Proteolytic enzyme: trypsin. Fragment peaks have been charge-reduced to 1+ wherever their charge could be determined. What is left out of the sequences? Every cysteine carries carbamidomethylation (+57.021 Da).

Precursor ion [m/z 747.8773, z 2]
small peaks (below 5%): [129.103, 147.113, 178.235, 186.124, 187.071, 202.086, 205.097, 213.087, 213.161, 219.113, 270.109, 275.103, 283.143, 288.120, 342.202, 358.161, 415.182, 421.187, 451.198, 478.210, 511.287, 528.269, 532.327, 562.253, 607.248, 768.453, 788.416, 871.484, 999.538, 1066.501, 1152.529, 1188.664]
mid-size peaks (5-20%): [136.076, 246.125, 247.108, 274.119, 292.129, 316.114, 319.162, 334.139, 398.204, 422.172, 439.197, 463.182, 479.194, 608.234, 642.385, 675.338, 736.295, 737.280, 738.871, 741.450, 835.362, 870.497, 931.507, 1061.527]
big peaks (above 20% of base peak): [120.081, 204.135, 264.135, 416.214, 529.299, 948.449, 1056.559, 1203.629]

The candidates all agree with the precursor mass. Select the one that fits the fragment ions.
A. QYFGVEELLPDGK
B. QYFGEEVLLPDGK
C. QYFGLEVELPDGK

Answer B: QYFGEEVLLPDGK. The counts of b and y ions that match are 11 for A, 13 for B and 10 for C.

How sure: 0.99
Peaks accounted for: 120.081 [imm(F)]; 129.103 [y1-H2O]; 136.076 [imm(Y)]; 147.113 [y1]; 186.124 [y2-H2O]; 187.071 [int GE]; 204.135 [y2]; 205.097 [int FG]; 213.087 [int PD]; 213.161 [int VL]; 264.135 [a2]; 270.109 [int PDG]; 274.119 [b2-H2O]; 275.103 [b2-NH3]; 292.129 [b2]; 316.114 [int GEE]; 319.162 [y3]; 334.139 [int FGE]; 342.202 [int EVL]; 358.161 [int EEV]; 398.204 [y4-H2O]; 415.182 [int GEEV]; 416.214 [y4]; 421.187 [b3-H2O]; 422.172 [b3-NH3]; 439.197 [b3]; 463.182 [int FGEE]; 478.210 [b4-H2O]; 479.194 [b4-NH3]; 511.287 [y5-H2O]; 529.299 [y5]; 607.248 [b5-H2O]; 608.234 [b5-NH3]; 642.385 [y6]; 675.338 [y12-NH3++]; 736.295 [b6-H2O]; 737.280 [b6-NH3]; 738.871 [parent-H2O++]; 741.450 [y7]; 835.362 [b7-H2O]; 870.497 [y8]; 948.449 [b8-H2O]; 999.538 [y9]; 1056.559 [y10]; 1061.527 [b9-H2O]; 1203.629 [y11]